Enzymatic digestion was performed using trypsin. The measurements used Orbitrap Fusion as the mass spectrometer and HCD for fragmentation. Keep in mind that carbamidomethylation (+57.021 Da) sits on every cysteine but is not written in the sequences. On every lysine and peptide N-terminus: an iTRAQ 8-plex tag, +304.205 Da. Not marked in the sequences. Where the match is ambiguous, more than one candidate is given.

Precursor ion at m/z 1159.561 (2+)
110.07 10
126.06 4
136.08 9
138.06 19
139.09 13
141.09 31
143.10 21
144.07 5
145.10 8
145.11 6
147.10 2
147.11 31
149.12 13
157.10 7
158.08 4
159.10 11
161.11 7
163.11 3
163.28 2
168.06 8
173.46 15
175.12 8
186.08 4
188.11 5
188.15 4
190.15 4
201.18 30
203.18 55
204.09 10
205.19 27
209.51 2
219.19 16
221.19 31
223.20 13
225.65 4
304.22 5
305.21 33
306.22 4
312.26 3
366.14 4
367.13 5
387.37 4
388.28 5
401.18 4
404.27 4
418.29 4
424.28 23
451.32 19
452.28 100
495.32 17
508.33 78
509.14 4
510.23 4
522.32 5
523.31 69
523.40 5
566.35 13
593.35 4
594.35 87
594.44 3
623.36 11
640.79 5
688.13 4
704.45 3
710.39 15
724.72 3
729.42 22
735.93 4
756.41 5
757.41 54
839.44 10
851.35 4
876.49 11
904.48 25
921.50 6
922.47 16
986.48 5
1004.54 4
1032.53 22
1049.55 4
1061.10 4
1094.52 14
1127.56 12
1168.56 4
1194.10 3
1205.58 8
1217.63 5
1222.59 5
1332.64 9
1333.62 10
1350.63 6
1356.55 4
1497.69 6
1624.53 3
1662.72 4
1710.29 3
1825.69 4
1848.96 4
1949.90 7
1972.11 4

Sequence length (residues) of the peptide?
Number of residues: 15.

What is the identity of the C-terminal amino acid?
K, lysine.

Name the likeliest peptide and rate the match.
{"FAAYFQQGDM(+15.99)ESN(+0.98)GK": 0.99}

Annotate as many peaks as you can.
* 136.08 = Y immonium
* 424.28 = a1
* 451.32 = y1
* 452.28 = b1
* 495.32 = a2
* 508.33 = y2
* 510.23 = internal AYFQ
* 523.31 = b2
* 566.35 = a3
* 594.35 = b3
* 623.36 = y3
* 710.39 = y4
* 729.42 = a4
* 757.41 = b4
* 839.44 = y5
* 876.49 = a5
* 904.48 = b5
* 922.47 = y6-CH4SO
* 986.48 = y6
* 1004.54 = a6
* 1032.53 = b6
* 1094.52 = y8-CH4SO
* 1127.56 = p-CH4SO++
* 1217.63 = b8
* 1332.64 = b9
* 1350.63 = y10-CH4SO

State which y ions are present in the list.
y1, y2, y3, y4, y5 and y6.

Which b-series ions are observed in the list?
b1, b2, b3, b4, b5, b6, b8 and b9.

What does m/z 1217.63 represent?
The ion b8 gives the peak at m/z 1217.63; it corresponds to the first 8 residues (FAAYFQQG), charge 1+.

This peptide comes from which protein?
Glucose-6-phosphate isomerase (GPI, P08059), residues 348 to 362; number of other genes with the same peptide: 1.